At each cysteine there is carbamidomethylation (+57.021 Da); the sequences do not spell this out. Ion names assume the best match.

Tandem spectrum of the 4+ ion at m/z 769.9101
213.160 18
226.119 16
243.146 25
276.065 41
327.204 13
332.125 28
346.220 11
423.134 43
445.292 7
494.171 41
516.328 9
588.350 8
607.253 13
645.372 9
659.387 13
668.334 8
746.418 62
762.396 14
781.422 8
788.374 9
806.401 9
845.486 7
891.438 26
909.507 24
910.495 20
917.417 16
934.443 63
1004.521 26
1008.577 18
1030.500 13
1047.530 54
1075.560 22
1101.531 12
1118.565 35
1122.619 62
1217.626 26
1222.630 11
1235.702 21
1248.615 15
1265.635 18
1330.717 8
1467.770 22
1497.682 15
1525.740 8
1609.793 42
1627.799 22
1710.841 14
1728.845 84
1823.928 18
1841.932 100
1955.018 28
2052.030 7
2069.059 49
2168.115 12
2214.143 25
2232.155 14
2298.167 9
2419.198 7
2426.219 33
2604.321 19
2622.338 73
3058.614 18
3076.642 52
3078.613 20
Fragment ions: 588.350 = y5 | 659.387 = y6 +A | 746.418 = y7 +S | 845.486 = y8 +V | 1217.626 = y13 | 1330.717 = y14 +L | 1467.770 = y15 +H | 1627.799 = y16 +C | 1728.845 = y17 +T | 1841.932 = y18 +I | 1955.018 = y19 +I | 2069.059 = y20 +N | 2168.115 = y21 +V | 2426.219 = y23 +EE | 2622.338 = y25 +PV | 213.160 = b2 +VL | 327.204 = b3 +N | 909.507 = b8 | 1008.577 = b9 +V | 1122.619 = b10 +N | 1235.702 = b11 +I | 2232.155 = b21 | 1609.793 = y16-H2O | 1710.841 = y17-H2O | 1823.928 = y18-H2O | 2052.030 = y20-NH3 | 1075.560 = y21-H2O^2 | 2604.321 = y25-H2O | 2214.143 = b21-H2O | 3076.642 = p | 243.146 = internal-NK
Match: VLNKPVEEVNIITCHLGNGGSVSAIRN(+0.98)GK
Confidence in the match: probable
Modifications: deamidation on N27; Share of listed intensity explained: 59%; Backbone bonds with an ion: 17 of 28; Protein: Acetate kinase (ackA, A0ABD0BSG2); Residues: 196-224; Species: Enterobacter cloacae; Precursor neutral mass: 3075.611 Da

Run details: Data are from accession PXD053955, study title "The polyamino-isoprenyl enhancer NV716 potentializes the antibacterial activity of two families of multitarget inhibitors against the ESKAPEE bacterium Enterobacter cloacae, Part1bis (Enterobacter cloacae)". Biological source: Enterobacter cloacae. Recorded for this sample: strain: ATCC 23355; material: cell lysate; extract: streptavidin enrichment of click-labelled proteins. The protease used was trypsin. The mass spectrometer was Q Exactive Plus. Multiply charged fragments may be listed at their singly charged m/z, since the data were charge-deconvoluted.